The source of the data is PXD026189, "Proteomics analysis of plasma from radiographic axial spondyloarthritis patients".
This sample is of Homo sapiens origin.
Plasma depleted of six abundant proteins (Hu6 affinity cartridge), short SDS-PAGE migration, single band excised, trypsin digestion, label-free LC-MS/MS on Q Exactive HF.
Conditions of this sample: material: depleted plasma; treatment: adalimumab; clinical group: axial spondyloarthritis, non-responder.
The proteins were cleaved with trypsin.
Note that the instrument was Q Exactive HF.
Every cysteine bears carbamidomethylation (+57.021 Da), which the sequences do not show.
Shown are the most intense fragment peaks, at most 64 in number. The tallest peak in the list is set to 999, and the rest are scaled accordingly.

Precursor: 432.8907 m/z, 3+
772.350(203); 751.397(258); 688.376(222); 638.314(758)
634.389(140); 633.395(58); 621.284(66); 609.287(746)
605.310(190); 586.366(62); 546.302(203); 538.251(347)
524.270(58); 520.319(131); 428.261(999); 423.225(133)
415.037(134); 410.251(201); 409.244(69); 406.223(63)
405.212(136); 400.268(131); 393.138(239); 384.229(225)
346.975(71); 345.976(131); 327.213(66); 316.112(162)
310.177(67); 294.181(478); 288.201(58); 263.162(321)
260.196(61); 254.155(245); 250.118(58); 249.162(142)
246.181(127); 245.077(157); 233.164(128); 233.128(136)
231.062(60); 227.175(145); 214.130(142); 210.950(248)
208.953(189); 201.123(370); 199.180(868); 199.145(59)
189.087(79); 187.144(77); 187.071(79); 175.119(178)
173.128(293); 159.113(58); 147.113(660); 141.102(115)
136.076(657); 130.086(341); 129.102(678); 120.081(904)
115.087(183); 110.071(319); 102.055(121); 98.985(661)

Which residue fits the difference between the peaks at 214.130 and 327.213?
The peaks are 113.083 apart, matching leucine or isoleucine (L/I) with residue mass 113.084.

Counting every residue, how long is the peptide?
Peptide length = 11 residues.

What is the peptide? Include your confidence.
GRLTPYADEFK
Match confidence: 0.99

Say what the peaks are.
{"147.113": "y1", "294.181": "y2", "423.225": "y3", "538.251": "y4", "609.287": "y5", "772.350": "y6", "214.130": "b2", "327.213": "b3", "428.261": "b4", "263.162": "b5 2+", "688.376": "b6", "129.102": "y1-H2O", "130.086": "y1-NH3", "405.212": "y3-H2O", "410.251": "b4-H2O", "254.155": "b5-H2O 2+", "400.268": "a4", "187.071": "int. AD", "245.077": "int. DE", "316.112": "int. ADE", "102.055": "E immonium", "120.081": "F immonium", "136.076": "Y immonium"}

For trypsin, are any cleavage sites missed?
The chain stayed uncut after R2, which makes 1.